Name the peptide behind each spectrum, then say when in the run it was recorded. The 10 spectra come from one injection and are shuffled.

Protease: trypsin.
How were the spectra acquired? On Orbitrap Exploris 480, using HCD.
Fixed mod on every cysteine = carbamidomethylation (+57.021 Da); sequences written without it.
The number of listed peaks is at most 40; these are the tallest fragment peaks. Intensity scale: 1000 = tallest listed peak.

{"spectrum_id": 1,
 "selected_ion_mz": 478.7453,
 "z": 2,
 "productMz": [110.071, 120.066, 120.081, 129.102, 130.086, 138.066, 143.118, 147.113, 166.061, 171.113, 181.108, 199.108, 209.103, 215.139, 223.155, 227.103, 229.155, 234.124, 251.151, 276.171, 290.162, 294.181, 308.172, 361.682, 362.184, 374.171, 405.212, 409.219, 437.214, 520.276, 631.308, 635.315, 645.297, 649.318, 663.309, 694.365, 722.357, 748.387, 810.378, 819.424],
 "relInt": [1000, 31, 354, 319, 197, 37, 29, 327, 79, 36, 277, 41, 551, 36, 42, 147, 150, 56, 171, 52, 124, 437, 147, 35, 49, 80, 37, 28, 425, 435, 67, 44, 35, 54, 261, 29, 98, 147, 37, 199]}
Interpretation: HAVEPEFK (99%)
Ions assigned: 110.071 (immonium H), 120.081 (immonium F), 129.102 (y1-H2O+), 130.086 (y1-NH3+), 143.118 (AV-CO internal), 147.113 (y1+), 171.113 (AV internal), 181.108 (a2+), 199.108 (EP-CO internal), 209.103 (b2+), 227.103 (EP internal), 276.171 (y2-H2O+), 290.162 (b3-H2O+), 294.181 (y2+), 308.172 (b3+), 374.171 (PEF internal), 405.212 (y3-H2O+), 409.219 (a4+), 437.214 (b4+), 520.276 (y4+), 631.308 (y5-H2O+), 635.315 (a6+), 645.297 (b6-H2O+), 649.318 (y5+), 663.309 (b6+), 748.387 (y6+), 810.378 (b7+), 819.424 (y7+)
RT: 38.9 min

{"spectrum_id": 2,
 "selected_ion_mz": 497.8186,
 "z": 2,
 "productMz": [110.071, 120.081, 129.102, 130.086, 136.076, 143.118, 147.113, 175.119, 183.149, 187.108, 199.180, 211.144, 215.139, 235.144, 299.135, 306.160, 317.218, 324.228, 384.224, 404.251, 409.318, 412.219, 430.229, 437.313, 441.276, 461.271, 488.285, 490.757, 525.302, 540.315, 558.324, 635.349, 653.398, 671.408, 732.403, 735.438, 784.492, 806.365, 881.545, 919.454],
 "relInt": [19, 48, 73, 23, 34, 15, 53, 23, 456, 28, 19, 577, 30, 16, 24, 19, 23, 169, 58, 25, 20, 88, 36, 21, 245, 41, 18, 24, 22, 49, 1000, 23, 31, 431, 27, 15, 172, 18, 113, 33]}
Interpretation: IPIIPGSGLK (99%)
Ions assigned: 129.102 (y1-H2O+), 130.086 (y1-NH3+), 147.113 (y1+), 183.149 (a2+), 211.144 (b2+), 299.135 (PGSG internal), 317.218 (y3+), 324.228 (b3+), 404.251 (y4+), 409.318 (a4+), 412.219 (PGSGL internal), 437.313 (b4+), 441.276 (y9++), 461.271 (y5+), 540.315 (y6-H2O+), 558.324 (y6+), 653.398 (y7-H2O+), 671.408 (y7+), 735.438 (b8+), 784.492 (y8+), 881.545 (y9+)
RT: 59.3 min

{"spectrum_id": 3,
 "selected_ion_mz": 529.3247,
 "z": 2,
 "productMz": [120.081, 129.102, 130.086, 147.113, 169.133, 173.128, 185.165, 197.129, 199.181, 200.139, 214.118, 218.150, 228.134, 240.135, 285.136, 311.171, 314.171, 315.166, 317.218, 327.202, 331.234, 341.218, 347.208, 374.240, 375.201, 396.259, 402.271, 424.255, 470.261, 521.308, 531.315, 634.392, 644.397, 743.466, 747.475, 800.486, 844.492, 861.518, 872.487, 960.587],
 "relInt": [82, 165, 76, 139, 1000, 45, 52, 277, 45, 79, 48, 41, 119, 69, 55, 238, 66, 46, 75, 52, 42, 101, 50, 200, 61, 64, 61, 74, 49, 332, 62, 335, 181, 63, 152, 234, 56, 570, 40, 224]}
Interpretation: PVNIIFGGLK (99%)
Ions assigned: 120.081 (immonium F), 129.102 (y1-H2O+), 130.086 (y1-NH3+), 147.113 (y1+), 169.133 (a2+), 197.129 (b2+), 200.139 (NI-CO internal), 214.118 (VN internal), 228.134 (NI internal), 311.171 (b3+), 317.218 (y3+), 327.202 (VNI internal), 341.218 (NII internal), 374.240 (y4+), 375.201 (IFGG internal), 396.259 (a4+), 424.255 (b4+), 521.308 (y5+), 634.392 (y6+), 747.475 (y7+), 844.492 (y8-NH3+), 861.518 (y8+), 960.587 (y9+)
RT: 65.5 min

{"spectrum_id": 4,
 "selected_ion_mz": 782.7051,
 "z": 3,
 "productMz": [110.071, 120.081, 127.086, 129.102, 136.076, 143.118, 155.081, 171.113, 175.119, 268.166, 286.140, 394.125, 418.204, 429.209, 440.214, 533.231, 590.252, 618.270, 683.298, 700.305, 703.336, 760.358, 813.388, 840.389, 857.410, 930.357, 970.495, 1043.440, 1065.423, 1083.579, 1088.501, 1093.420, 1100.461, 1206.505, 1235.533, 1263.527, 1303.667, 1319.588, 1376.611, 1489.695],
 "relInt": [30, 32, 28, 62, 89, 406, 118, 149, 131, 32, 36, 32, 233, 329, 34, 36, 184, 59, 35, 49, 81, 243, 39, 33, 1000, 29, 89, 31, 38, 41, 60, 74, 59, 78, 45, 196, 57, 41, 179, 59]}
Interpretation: AVDDYLNDHGYIIPGLGDAGDR (99%)
Ions assigned: 110.071 (immonium H), 127.086 (PG-CO internal), 136.076 (immonium Y), 143.118 (a2+), 155.081 (PG internal), 171.113 (b2+), 175.119 (y1+), 268.166 (IPG internal), 286.140 (b3+), 394.125 (DDY internal), 418.204 (y4+), 429.209 (y9++), 440.214 (PGLGD internal), 533.231 (y5+), 590.252 (y6+), 703.336 (y7+), 760.358 (y8+), 813.388 (b15-H2O++), 840.389 (y9-NH3+), 857.410 (y9+), 970.495 (y10+), 1043.440 (b9+), 1083.579 (y11+), 1088.501 (y20++), 1100.461 (b10+), 1235.533 (a11+), 1263.527 (b11+), 1303.667 (y13+), 1376.611 (b12+), 1489.695 (b13+)
RT: 65.8 min

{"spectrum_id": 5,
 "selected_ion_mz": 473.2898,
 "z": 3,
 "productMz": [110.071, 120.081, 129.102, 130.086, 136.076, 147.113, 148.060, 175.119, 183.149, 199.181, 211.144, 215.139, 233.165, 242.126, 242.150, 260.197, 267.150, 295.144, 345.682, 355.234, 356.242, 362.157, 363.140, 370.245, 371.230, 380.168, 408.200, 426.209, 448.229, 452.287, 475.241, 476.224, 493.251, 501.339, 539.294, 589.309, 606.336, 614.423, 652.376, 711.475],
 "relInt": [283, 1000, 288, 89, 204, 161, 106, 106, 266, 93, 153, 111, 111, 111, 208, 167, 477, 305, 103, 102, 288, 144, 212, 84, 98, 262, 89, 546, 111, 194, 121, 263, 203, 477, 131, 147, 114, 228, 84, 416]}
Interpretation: QNHLLTPILQIK (99%)
Ions assigned: 110.071 (immonium H), 129.102 (y1-H2O+), 130.086 (y1-NH3+), 147.113 (y1+), 183.149 (PI-CO internal), 211.144 (PI internal), 215.139 (LT internal), 242.150 (LQ internal), 260.197 (y2+), 345.682 (b6-NH3++), 355.234 (ILQ internal), 356.242 (y6++), 362.157 (b3-H2O+), 363.140 (b3-NH3+), 370.245 (y3-H2O+), 371.230 (y3-NH3+), 380.168 (b3+), 452.287 (PILQ internal), 475.241 (b4-H2O+), 476.224 (b4-NH3+), 493.251 (b4+), 501.339 (y4+), 589.309 (b5-NH3+), 606.336 (b5+), 614.423 (y5+), 711.475 (y6+)
RT: 61.0 min

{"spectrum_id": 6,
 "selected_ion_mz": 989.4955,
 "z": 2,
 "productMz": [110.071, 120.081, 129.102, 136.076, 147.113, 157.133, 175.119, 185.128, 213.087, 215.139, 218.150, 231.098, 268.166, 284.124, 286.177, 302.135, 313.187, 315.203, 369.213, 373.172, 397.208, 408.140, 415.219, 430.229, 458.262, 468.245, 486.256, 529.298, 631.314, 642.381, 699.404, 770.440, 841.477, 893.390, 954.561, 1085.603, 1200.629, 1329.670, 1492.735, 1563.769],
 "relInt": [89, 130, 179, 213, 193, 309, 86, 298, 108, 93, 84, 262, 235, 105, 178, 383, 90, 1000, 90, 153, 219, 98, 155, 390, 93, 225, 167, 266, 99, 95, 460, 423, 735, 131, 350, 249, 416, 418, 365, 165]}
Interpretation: ALTEAYEDMIAAGIVDPAK (99%)
Ions assigned: 129.102 (y1-H2O+), 136.076 (immonium Y), 147.113 (y1+), 157.133 (a2+), 185.128 (b2+), 213.087 (DP internal), 215.139 (LT internal), 218.150 (y2+), 231.098 (TE internal), 268.166 (b3-H2O+), 284.124 (DPA internal), 286.177 (b3+), 302.135 (TEA internal), 313.187 (IAAG internal), 315.203 (y3+), 397.208 (b4-H2O+), 408.140 (YED internal), 415.219 (b4+), 430.229 (y4+), 458.262 (a5+), 468.245 (b5-H2O+), 486.256 (b5+), 529.298 (y5+), 631.314 (b6-H2O+), 642.381 (y6+), 699.404 (y7+), 770.440 (y8+), 841.477 (y9+), 893.390 (b8+), 954.561 (y10+), 1085.603 (y11+), 1200.629 (y12+), 1329.670 (y13+), 1492.735 (y14+), 1563.769 (y15+)
RT: 70.7 min

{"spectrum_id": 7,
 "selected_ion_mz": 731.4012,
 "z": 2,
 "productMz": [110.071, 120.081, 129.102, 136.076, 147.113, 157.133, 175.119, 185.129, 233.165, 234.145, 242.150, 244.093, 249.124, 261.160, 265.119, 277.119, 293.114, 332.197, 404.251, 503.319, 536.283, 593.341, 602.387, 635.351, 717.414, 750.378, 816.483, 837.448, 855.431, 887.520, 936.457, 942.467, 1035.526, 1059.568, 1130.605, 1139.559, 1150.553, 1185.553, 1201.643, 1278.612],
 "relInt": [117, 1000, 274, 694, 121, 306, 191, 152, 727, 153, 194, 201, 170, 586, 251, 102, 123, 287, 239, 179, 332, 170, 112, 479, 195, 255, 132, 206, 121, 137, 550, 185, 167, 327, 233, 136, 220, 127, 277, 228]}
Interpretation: LFAAGDAVDVVGISK (99%)
Ions assigned: 120.081 (immonium F), 129.102 (y1-H2O+), 147.113 (y1+), 233.165 (a2+), 234.145 (y2+), 244.093 (AGD internal), 261.160 (b2+), 332.197 (b3+), 404.251 (y4+), 503.319 (y5+), 602.387 (y6+), 717.414 (y7+), 816.483 (y8+), 887.520 (y9+), 1059.568 (y11+), 1130.605 (y12+), 1201.643 (y13+)
RT: 63.4 min

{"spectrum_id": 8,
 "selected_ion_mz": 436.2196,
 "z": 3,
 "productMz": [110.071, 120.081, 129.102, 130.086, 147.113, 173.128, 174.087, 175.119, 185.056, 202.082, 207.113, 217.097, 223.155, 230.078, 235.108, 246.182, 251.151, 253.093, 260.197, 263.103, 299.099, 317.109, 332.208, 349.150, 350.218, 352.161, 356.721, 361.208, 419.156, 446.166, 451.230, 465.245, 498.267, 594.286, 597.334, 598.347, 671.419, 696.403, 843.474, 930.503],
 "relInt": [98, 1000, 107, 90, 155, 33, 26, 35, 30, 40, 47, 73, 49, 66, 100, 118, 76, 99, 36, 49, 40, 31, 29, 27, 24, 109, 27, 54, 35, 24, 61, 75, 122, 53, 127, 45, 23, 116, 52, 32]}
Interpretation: FDNSFVVHDVK (99%)
Ions assigned: 110.071 (immonium H), 120.081 (immonium F), 129.102 (y1-H2O+), 130.086 (y1-NH3+), 147.113 (y1+), 174.087 (NS-CO internal), 202.082 (NS internal), 230.078 (DN internal), 235.108 (a2+), 246.182 (y2+), 253.093 (HD internal), 263.103 (b2+), 299.099 (DNS-H2O internal), 317.109 (DNS internal), 349.150 (a3+), 352.161 (VHD internal), 361.208 (y3+), 446.166 (b4-H2O+), 451.230 (VVHD internal), 498.267 (y4+), 597.334 (y5+), 696.403 (y6+), 843.474 (y7+), 930.503 (y8+)
RT: 51.7 min

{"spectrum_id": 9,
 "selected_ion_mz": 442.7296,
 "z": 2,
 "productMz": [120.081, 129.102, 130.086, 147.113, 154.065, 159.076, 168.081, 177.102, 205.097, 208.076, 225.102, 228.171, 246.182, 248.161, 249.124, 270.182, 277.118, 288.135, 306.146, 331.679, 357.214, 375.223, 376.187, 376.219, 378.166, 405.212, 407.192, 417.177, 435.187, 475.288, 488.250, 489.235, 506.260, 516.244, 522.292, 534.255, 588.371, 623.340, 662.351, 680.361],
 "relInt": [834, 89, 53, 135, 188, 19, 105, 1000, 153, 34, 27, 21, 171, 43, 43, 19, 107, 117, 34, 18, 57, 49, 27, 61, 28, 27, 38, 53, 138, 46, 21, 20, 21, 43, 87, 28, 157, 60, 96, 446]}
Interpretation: GFGTFEVK (99%)
Ions assigned: 120.081 (immonium F), 129.102 (y1-H2O+), 130.086 (y1-NH3+), 147.113 (y1+), 159.076 (GT internal), 177.102 (a2+), 205.097 (b2+), 228.171 (y2-H2O+), 246.182 (y2+), 249.124 (TF internal), 277.118 (FE internal), 288.135 (FGT-H2O internal), 306.146 (FGT internal), 331.679 (y6-H2O++), 357.214 (y3-H2O+), 375.223 (y3+), 376.187 (FEV internal), 378.166 (TFE internal), 405.212 (y7-H2O++), 435.187 (GTFE internal), 522.292 (y4+), 623.340 (y5+), 662.351 (y6-H2O+), 680.361 (y6+)
RT: 54.7 min

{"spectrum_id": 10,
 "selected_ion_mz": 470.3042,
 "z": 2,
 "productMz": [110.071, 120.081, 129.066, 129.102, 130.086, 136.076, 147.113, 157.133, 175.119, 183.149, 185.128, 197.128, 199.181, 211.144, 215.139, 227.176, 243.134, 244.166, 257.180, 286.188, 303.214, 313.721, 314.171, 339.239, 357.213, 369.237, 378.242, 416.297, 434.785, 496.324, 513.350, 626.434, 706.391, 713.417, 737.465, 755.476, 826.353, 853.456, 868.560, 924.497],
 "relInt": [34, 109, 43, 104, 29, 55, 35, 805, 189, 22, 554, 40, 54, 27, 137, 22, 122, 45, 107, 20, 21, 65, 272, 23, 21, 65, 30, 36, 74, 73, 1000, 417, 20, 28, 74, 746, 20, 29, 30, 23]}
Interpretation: ALELPLKR (99%)
Ions assigned: 157.133 (a2+), 175.119 (y1+), 183.149 (LP-CO internal), 185.128 (b2+), 211.144 (LP internal), 215.139 (LE-CO internal), 243.134 (LE internal), 257.180 (y4++), 286.188 (y2-NH3+), 303.214 (y2+), 313.721 (y5++), 314.171 (b3+), 339.239 (PLK internal), 369.237 (y6-H2O++), 378.242 (y6++), 416.297 (y3+), 434.785 (y7++), 496.324 (y4-NH3+), 513.350 (y4+), 626.434 (y5+), 737.465 (y6-H2O+), 755.476 (y6+), 868.560 (y7+)
RT: 58.5 min